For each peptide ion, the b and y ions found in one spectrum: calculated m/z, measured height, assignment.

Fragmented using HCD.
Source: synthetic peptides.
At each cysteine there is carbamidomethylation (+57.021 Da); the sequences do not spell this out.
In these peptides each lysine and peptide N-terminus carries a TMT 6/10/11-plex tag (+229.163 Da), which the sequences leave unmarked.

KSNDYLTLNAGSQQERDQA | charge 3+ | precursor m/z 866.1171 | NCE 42
1417.6666 / 2% = y13, 1316.6189 / 2% = y12, 1203.5349 / 4% = y11, 1089.4919 / 3% = y10
1066.5934 / 2% = b5, 1018.4548 / 5% = y9, 961.4333 / 1% = y8, 903.5300 / 8% = b4
788.5031 / 1% = b3, 754.4297 / 2% = b9 2+, 640.8661 / 6% = b7 2+, 590.3423 / 12% = b6 2+
587.4281 / 2% = b1, 533.8003 / 23% = b5 2+, 489.2416 / 5% = y4, 452.2686 / 100% = b4 2+
394.7552 / 3% = b3 2+, 337.7337 / 1% = b2 2+, 294.2177 / 2% = b1 2+

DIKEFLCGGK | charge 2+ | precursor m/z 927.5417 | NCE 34
1509.8864 / 2% = y9, 1478.8077 / 2% = b9, 1396.8022 / 3% = y8, 1364.7648 / 2% = b7
1204.7341 / 7% = b6, 1091.6501 / 8% = b5, 1039.5444 / 9% = y7, 944.5817 / 14% = b4
910.5018 / 16% = y6, 815.5391 / 10% = b3, 763.4333 / 10% = y5, 755.4468 / 100% = y9 2+
739.9075 / 2% = b9 2+, 698.9048 / 10% = y8 2+, 682.8860 / 2% = b7 2+, 650.3493 / 20% = y4
602.8707 / 2% = b6 2+, 490.3187 / 16% = y3, 458.2812 / 7% = b2, 433.2972 / 7% = y2
376.2757 / 13% = y1, 345.1971 / 17% = b1

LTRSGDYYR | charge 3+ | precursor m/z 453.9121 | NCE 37
859.4835 / 4% = b6, 760.3260 / 27% = y6, 673.2940 / 22% = y5, 616.2725 / 11% = y4
593.3087 / 17% = b8 2+, 511.7770 / 12% = b7 2+, 509.2411 / 9% = y8 2+, 501.2456 / 58% = y3
458.7172 / 1% = y7 2+, 444.3019 / 13% = b2, 430.2454 / 100% = b6 2+, 372.7319 / 3% = b5 2+
343.2543 / 18% = b1, 338.1823 / 11% = y2, 300.7052 / 8% = b3 2+, 175.1190 / 53% = y1

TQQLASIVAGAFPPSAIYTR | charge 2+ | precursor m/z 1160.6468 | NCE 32
1862.0171 / 2% = y18, 1733.9585 / 7% = y17, 1549.8373 / 13% = y15, 1416.8048 / 32% = b12
1349.7212 / 31% = y13, 1269.7365 / 24% = b11, 1250.6528 / 40% = y12, 1198.6993 / 10% = b10
1179.6157 / 33% = y11, 1141.6779 / 33% = b9, 1122.5942 / 10% = y10, 1070.6407 / 46% = b8
1051.5571 / 24% = y9, 971.5723 / 42% = b7, 904.4887 / 100% = y8, 858.4882 / 47% = b6
807.4359 / 15% = y7, 771.4562 / 54% = b5, 710.3832 / 3% = y6, 700.4191 / 52% = b4
623.3511 / 6% = y5, 587.3350 / 49% = b3, 552.3140 / 5% = y4, 459.2765 / 25% = b2
439.2299 / 12% = y3, 331.2179 / 18% = b1, 276.1666 / 5% = y2, 175.1190 / 14% = y1

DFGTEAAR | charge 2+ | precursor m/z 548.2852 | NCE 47
850.4144 / 6% = b6, 779.3773 / 27% = b5, 751.3734 / 43% = y7, 650.3347 / 21% = b4
604.3049 / 7% = y6, 549.2870 / 20% = b3, 547.2834 / 2% = y5, 492.2656 / 13% = b2
446.2358 / 5% = y4, 345.1971 / 49% = b1, 317.1932 / 35% = y3, 246.1561 / 9% = y2
175.1190 / 100% = y1

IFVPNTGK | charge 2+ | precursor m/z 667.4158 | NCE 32
991.5774 / 20% = y7, 901.5345 / 1% = b6, 844.5090 / 11% = y6, 800.4868 / 2% = b5
745.4406 / 100% = y5, 648.3878 / 4% = y4, 589.3911 / 64% = b3, 534.3448 / 5% = y3
490.3227 / 45% = b2, 433.2972 / 6% = y2, 376.2757 / 5% = y1, 373.2239 / 3% = y5 2+
343.2543 / 33% = b1

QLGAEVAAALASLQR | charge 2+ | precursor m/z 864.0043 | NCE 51
1369.7798 / 1% = y14, 1256.6957 / 1% = y13, 1040.5938 / 3% = b9, 999.5945 / 3% = y10
969.5566 / 10% = b8, 900.5261 / 2% = y9, 898.5195 / 19% = b7, 829.4890 / 2% = y8
827.4824 / 28% = b6, 758.4519 / 2% = y7, 728.4140 / 100% = b5, 687.4148 / 2% = y6
599.3714 / 35% = b4, 574.3307 / 4% = y5, 528.3343 / 38% = b3, 503.2936 / 6% = y4
471.3128 / 23% = b2, 416.2616 / 6% = y3, 358.2288 / 90% = b1, 303.1775 / 8% = y2
175.1190 / 50% = y1